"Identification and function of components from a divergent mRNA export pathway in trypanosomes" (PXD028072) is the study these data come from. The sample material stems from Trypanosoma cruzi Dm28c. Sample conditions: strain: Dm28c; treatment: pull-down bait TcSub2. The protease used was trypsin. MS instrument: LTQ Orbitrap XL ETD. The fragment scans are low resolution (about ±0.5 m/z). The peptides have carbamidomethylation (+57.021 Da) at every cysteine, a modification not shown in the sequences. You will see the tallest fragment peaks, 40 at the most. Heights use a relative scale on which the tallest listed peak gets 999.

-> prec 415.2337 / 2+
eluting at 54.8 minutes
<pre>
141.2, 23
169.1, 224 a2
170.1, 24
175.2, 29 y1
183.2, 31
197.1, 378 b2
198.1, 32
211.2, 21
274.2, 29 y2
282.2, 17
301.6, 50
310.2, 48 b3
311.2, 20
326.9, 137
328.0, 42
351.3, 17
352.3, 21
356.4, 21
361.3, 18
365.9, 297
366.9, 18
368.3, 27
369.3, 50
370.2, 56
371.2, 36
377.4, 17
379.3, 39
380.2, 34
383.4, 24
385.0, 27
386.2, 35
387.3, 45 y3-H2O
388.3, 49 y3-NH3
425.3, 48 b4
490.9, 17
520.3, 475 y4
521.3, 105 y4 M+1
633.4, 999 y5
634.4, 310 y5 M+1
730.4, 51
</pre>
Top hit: [+26.0157]-VAIDMVR
Reliability: 0.50
Observed mass: 828.453 Da